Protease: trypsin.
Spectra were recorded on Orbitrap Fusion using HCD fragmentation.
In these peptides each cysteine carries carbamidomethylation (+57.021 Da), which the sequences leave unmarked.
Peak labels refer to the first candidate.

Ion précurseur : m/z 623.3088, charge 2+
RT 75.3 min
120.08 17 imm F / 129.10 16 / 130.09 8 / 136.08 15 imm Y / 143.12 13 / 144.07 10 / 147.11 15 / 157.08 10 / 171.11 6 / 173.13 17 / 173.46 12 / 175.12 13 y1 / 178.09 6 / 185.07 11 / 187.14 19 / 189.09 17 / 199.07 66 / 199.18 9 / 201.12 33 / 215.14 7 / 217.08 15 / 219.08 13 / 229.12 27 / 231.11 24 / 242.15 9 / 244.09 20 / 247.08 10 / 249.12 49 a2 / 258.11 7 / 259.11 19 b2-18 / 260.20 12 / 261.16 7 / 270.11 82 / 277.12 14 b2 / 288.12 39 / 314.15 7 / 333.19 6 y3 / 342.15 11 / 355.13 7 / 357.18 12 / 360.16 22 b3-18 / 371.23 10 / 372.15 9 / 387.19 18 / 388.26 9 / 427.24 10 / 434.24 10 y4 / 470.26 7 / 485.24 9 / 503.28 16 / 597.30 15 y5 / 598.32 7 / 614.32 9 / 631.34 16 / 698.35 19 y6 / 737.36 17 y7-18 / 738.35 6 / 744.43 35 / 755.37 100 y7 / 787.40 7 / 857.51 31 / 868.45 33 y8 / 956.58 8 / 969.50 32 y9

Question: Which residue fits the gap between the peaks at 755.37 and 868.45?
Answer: The gap is 113.08, which matches leucine or isoleucine (L/I), residue mass 113.08.

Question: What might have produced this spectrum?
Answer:
1. EFTLGTYTGTR (99%)
Apparently also in the isolation window: DTAVILQDQLK, 2+, precursor 622.35. Ions: 147.11 is y1, 217.08 is b2, 260.20 is y2, 288.12 is b3, 387.19 is b4, 388.26 is y3, 503.28 is y4, 631.34 is y5, 744.43 is y6, 857.51 is y7, 956.58 is y8